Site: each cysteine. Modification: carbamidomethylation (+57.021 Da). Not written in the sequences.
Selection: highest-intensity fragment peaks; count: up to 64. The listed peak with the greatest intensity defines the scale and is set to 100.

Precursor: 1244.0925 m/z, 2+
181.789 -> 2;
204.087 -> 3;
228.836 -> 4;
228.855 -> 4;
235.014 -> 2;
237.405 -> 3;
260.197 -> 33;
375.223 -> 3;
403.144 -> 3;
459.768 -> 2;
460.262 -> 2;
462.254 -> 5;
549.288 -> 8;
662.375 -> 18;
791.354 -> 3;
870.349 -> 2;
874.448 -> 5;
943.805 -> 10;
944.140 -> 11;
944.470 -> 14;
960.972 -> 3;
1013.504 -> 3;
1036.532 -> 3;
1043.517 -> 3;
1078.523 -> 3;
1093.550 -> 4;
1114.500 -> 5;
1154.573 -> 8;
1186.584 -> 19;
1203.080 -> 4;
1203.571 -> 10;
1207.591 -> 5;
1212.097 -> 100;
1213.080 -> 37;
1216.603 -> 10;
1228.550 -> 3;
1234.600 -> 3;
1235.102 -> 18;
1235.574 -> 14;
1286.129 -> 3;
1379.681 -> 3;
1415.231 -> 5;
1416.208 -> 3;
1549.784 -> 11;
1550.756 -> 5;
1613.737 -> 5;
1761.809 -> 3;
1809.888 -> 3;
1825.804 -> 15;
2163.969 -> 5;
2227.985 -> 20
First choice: DGETFQLM[Oxidation]GLYGREPDLSSDIK
Confidence: 99%
Elemental formula: C107H167N27O39S
Precursor mass error: +2.8 ppm
Matched intensity: 68%
Cleavages seen: 14 of 21
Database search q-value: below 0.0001
Precursor neutral mass: 2486.170 Da
Peak labels: 260.20 -> y2 +IK; 375.22 -> y3 +D; 462.25 -> y4 +S; 549.29 -> y5 +S; 662.38 -> y6 +L; 874.45 -> y8 +PD; 1216.60 -> y11 +GRE; 1379.68 -> y12 +Y; 1549.78 -> y14 +GL; 1809.89 -> y16 +LM[Oxidation]; 1093.55 -> y19^2 +TFQ; 1186.58 -> y21^2 +GE; 403.14 -> b4; 791.35 -> b7 +FQL; 1613.74 -> b14; 1825.80 -> b16 +PD; 2227.99 -> b20; 1114.50 -> b20^2; 960.97 -> y17-NH3^2; 1154.57 -> y21-CH4SO^2; 1761.81 -> b16-CH4SO; 2163.97 -> b20-CH4SO; 1212.10 -> precursor-CH4SO^2; 1235.10 -> precursor-H2O^2; 1235.57 -> precursor-NH3^2

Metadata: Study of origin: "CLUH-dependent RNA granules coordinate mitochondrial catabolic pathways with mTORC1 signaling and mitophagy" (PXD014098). Organism: Mus musculus. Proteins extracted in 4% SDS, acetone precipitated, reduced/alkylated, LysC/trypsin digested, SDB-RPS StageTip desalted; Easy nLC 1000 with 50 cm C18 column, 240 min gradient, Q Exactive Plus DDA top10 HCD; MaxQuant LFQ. Experimental condition: material: primary hepatocytes; genotype: liver-specific Cluh knockout. Cleavage enzyme: trypsin. The method of fragmentation was HCD.